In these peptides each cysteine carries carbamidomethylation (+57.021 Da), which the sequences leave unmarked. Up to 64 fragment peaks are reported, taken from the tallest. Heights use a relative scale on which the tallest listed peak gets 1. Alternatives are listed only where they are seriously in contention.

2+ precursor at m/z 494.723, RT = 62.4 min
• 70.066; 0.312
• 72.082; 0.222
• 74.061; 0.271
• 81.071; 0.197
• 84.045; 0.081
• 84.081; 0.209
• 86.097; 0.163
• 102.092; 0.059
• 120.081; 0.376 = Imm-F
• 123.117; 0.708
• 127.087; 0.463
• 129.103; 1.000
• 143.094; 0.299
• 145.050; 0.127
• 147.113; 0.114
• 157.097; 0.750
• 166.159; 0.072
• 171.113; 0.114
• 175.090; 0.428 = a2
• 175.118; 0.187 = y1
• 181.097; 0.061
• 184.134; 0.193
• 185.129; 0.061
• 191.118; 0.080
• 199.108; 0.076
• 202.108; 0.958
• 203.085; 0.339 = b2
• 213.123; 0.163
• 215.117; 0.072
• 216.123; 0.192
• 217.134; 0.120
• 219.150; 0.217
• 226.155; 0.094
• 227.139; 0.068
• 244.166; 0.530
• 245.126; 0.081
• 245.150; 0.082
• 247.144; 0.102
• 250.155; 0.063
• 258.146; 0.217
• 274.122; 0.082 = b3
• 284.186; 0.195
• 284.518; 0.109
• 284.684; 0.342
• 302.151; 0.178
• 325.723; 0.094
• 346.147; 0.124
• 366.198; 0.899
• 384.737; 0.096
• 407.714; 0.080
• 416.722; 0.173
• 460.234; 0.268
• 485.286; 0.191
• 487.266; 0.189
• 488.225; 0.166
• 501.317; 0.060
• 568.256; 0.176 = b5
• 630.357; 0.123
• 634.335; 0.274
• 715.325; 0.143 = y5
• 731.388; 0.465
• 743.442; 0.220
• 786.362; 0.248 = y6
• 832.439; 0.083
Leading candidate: AMAFFMDR
Assignment confidence: 0.90
Calculated monoisotopic mass: 987.4306 Da | Intensity explained: 13% | Bond coverage: 4 of 7 | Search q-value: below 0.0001 | Organism: Ectocarpus siliculosus

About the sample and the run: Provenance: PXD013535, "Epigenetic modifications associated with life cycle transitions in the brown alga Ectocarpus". The origin of the sample is Ectocarpus siliculosus. The sample: strain: Ec32; material: histones from isolated nuclei; extract: acid-extracted histones, SDS-PAGE gel band, protease digest. The proteins underwent trypsin digestion. Mass spectrometer Q Exactive HF-X, fragmentation HCD.